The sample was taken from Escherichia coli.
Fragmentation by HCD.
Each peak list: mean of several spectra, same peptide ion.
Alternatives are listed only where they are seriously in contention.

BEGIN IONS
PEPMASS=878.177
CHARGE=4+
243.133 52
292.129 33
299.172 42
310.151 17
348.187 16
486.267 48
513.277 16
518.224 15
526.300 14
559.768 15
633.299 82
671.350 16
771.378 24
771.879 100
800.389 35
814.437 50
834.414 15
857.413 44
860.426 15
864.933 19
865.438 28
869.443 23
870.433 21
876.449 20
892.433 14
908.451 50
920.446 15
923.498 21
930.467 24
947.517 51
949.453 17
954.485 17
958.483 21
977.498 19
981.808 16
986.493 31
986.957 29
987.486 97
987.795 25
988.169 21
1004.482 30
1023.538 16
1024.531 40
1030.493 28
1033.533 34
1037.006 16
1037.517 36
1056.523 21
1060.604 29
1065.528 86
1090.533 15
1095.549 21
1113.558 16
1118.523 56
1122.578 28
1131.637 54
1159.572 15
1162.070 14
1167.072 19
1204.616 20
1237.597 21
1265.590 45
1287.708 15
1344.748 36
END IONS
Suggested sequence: N(+0.98)RELSAEGFN(+0.98)FIGTGVSGGEEGALKGPSIM(+15.99)PGGQK - 90%
PTMs: deamidation on N1, deamidation on N10 and oxidation on M30 | Calculated monoisotopic mass: 3508.6780 Da | Intensity explained: 35% | Cleavages seen: 9 of 34 | Organism: Escherichia coli
Assigned peaks: 486.267 [y5], 633.299 [y6], 864.933 [y18++], 865.438 [y18++ M+1], 876.449 [y19-CH4SO++], 908.451 [y19++], 923.498 [y10-CH4SO], 930.467 [y9], 949.453 [y20-NH3++], 954.485 [y21-CH4SO++], 977.498 [y21-H2O++], 986.493 [y21++], 987.486 [y10], 1033.533 [y23-CH4SO++], 1037.006 [y22++], 1037.517 [y22++ M+1], 1056.523 [y23-H2O++], 1065.528 [y23++], 1113.558 [y24-NH3++]